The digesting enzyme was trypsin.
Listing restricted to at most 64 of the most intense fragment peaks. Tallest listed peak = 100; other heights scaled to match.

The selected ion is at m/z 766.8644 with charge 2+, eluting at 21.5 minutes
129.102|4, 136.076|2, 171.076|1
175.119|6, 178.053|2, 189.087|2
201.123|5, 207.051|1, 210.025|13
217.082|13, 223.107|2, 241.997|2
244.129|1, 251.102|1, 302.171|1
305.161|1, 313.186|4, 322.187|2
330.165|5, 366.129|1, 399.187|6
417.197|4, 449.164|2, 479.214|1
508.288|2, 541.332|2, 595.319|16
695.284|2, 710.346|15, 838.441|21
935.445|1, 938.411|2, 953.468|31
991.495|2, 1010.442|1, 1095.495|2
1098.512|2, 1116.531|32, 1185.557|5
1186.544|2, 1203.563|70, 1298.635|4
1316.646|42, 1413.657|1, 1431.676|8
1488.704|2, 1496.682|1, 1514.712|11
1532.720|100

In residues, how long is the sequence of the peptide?
Number of residues: 13.

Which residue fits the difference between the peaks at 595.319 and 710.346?
Gap 115.027: aspartate (D), residue mass 115.027.

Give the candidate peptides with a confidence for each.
{"TDISYDKDSSVFR": "high"}

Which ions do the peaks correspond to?
1532.720 precursor+, 1203.563 y10+, 1316.646 y11+, 1116.531 y9+, 953.468 y8+, 838.441 y7+, 595.319 y5+, 710.346 y6+, 217.082 b2+, 1431.676 y12+, 399.187 b4-H2O+, 175.119 y1+, 330.165 b3+, 1185.557 y10-H2O+, 201.123 internal IS, 417.197 b4+, 1298.635 y11-H2O+, 938.411 b8+, 136.076 imm(Y), 189.087 a2+, 508.288 y4+, 1186.544 y10-NH3+, 223.107 internal SY-CO, 322.187 y2+, 1098.512 y9-H2O+, 695.284 b6+, 244.129 internal DK, 366.129 internal SYD, 305.161 y2-NH3+, 302.171 a3+, 1413.657 y12-H2O+, 479.214 internal DISY, 251.102 internal SY